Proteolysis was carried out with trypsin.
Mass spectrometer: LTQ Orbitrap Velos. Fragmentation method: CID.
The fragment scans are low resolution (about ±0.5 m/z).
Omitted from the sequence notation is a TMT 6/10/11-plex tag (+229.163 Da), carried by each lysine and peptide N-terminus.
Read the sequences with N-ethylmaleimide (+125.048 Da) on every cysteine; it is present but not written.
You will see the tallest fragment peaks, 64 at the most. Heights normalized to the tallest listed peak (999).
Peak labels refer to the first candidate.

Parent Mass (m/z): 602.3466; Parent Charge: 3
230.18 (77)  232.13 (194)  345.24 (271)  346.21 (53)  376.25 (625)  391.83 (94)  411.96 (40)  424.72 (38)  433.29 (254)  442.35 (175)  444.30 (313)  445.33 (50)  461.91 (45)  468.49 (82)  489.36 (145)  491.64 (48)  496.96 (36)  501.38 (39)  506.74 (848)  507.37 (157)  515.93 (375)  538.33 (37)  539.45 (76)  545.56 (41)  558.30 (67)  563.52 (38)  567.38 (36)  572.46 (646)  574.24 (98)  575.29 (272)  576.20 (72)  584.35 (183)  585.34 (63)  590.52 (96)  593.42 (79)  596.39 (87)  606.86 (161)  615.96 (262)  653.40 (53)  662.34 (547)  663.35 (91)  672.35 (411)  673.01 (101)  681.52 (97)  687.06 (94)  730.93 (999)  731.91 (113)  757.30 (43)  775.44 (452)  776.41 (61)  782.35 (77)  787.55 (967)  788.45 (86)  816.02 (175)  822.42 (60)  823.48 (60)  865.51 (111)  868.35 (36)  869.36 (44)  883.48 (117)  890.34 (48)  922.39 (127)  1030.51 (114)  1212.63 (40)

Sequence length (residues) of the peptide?
14 residues.

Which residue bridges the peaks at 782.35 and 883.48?
Between the peaks lies a gap of 101.13, matching threonine (T), for which the residue mass is 101.05.

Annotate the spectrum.
232.13 (y2); 345.24 (y3); 391.83 (b5++); 442.35 (b6++); 444.30 (y4); 445.33 (y4 isotope); 461.91 (y8++); 506.74 (b7-H2O++); 515.93 (b7++); 539.45 (b3); 558.30 (y5-NH3); 572.46 (b8++); 575.29 (y5); 576.20 (y5 isotope); 596.39 (prec-H2O+++); 606.86 (b9-H2O++); 615.96 (b9++); 653.40 (b4); 662.34 (y6); 663.35 (y6 isotope); 672.35 (b10-H2O++); 681.52 (b10++ or y12-H2O++); 730.93 (b11++); 775.44 (y7); 776.41 (y7 isotope); 782.35 (b5); 787.55 (b12++); 816.02 (b13++); 865.51 (b6-H2O); 883.48 (b6); 922.39 (y8); 1030.51 (b7); 1212.63 (b9-H2O)

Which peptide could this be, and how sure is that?
1. VPINETFISMVIGR, probability 0.99

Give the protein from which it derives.
WASH complex subunit 5 (Washc5, Q8C2E7), residues 215 to 228.

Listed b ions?
b3, b4, b5, b6, b7, b8, b9, b11, b12 and b13.

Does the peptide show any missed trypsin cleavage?
None present.

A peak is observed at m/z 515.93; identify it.
m/z 515.93, ion b7++, the first 7 residues (VPINETF), charge 2+.